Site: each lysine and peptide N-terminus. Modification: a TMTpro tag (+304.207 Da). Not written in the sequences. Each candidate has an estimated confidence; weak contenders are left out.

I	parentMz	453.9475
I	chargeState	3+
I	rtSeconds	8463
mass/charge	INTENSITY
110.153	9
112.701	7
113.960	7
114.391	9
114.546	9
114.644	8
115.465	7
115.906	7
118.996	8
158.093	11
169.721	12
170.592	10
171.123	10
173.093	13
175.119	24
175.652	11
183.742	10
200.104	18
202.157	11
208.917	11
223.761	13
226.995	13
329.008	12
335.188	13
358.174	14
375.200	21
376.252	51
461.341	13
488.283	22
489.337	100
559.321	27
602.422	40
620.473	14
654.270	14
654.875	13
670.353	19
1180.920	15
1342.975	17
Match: ALLAQAIAER (0.99)
PTMs: only the fixed ones | Calculated mass: 1358.8206 Da | Precursor mass error: +0.0 ppm | Explained intensity: 58% | Bonds covered: 7 of 9 | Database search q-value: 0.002 | Protein match: RAB6-interacting golgin (Gorab, Q8BRM2) | Residues: 165-174
Ion assignments: b2+ = 489.34, b1+ = 376.25, b3+ = 602.42, y5+ = 559.32, y1+ = 175.12, y4+ = 488.28, y3+ = 375.20, y6-NH3+ = 670.35, AQ internal = 200.10, y3-NH3+ = 358.17, a2+ = 461.34, y6-H2O++ = 335.19, y1-NH3+ = 158.09

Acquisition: Sample from Mus musculus. Sample conditions: strain: Ts65Dn x B6C3F1 offspring; material: cerebral cortex synaptic fraction; extract: Triton-insoluble synaptic fraction. The digestion used trypsin. The peptides were measured on Orbitrap Fusion.